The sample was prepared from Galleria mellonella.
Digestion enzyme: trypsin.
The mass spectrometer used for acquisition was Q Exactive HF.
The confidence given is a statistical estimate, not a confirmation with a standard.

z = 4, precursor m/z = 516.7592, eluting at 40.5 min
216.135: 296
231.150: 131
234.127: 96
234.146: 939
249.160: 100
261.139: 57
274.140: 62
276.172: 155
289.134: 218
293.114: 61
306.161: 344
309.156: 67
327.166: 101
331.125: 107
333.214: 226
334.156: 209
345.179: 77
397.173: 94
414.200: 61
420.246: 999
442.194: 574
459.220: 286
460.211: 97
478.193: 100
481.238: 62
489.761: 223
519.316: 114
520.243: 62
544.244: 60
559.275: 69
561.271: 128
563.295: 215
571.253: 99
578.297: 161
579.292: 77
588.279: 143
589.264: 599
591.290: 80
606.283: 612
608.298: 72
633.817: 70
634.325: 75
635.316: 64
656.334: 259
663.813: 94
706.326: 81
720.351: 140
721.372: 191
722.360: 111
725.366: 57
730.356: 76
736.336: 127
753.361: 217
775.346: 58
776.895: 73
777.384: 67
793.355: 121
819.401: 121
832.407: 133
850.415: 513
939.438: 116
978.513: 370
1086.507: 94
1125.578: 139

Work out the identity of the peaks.
y2 = 234.15; y3 = 333.21; y4 = 420.25; y5 = 519.32; y7 = 721.37; y8 = 850.42; y9 = 978.51; y9^2 = 489.76; y10 = 1125.58; y10^2 = 563.30; y11^2 = 656.33; b2 = 216.14; b3 = 345.18; b4 = 459.22; b6 = 753.36; b7 = 939.44; b8 = 1086.51; y8-H2O = 832.41; b3-H2O = 327.17; b4-NH3 = 442.19; b5-H2O = 588.28; b5-NH3 = 589.26; b6-NH3 = 736.34; b10-NH3^2 = 663.81; a6 = 725.37; int. SVS = 274.14; int. FK = 276.17; int. FW-CO = 306.16; int. SEN = 331.13; int. FW = 334.16; int. SENF = 478.19; int. FKED = 520.24; int. WFKE = 591.29

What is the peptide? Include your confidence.
KSENFFWFKEDSVSVSK (prob. 99%)